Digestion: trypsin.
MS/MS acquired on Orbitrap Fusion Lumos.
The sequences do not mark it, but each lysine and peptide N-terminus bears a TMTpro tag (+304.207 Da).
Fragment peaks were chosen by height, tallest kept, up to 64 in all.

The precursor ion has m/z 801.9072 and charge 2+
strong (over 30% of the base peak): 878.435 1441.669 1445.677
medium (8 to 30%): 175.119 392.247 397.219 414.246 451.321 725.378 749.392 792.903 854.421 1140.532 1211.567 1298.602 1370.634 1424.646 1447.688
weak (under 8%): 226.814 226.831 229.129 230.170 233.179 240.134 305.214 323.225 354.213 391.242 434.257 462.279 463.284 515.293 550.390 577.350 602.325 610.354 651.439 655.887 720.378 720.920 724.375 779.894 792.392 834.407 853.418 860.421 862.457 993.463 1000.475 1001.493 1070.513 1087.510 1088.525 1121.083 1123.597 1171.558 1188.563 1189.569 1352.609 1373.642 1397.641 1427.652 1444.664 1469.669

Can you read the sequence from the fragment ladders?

With a charge of 2+, the precursor at m/z 801.9072 amounts to 1601.800 Da as a neutral molecule.

y ladder (C-terminus first), start = water + proton (19.018):
y1 175.119: +156.101 = R
y? 414.246: +239.127 = a stretch that the mass alone does not identify
y? 515.293: +101.047 = T
y? 602.325: +87.032 = S
y? 749.392: +147.067 = F
y? 878.435: +129.043 = E
y? 993.463: +115.028 = D
y? 1140.532: +147.069 = F
y? 1211.567: +71.035 = A
From the end of the y ladder to the whole peptide (MH+): 391.24 = S with the terminal +304.21

b ions in order from the N-terminus, measured from a proton (1.007):
b1 392.247: +391.240 = S with the terminal +304.21
b2 463.284: +71.037 = A
b3 610.354: +147.070 = F
b4 725.378: +115.024 = D
b5 854.421: +129.043 = E
b6 1001.493: +147.072 = F
b7 1088.525: +87.032 = S
b8 1189.569: +101.044 = T

The steps fix SAFDEFST<gap 239.127>R, where a mass stands for residues that they leave open.

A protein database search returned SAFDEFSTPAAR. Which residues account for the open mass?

PAA accounts for the 239.127 gap (calc. 239.127).
Total: 1601.801 Da calculated, 1601.800 Da from the precursor.

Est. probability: 0.99
Annotated peaks:
| m/z | ion |
|---|---|
| 878.435 | y8 |
| 725.378 | b4 |
| 397.219 | y4-NH3 |
| 749.392 | y7 |
| 414.246 | y4 |
| 175.119 | y1 |
| 854.421 | b5 |
| 1211.567 | y11 |
| 392.247 | b1 |
| 792.903 | precursor-H2O++ |
| 1140.532 | y10 |
| 993.463 | y9 |
| 1001.493 | b6 |
| 463.284 | b2 |
| 515.293 | y5 |
| 1088.525 | b7 |
| 1189.569 | b8 |
| 1171.558 | b8-H2O |
| 305.214 | cleaved tag |
| 610.354 | b3 |
| 602.325 | y6 |
| 1070.513 | b7-H2O |
| 860.421 | y8-H2O |
| 240.134 | PAA internal |
| 229.129 | y2-NH3 |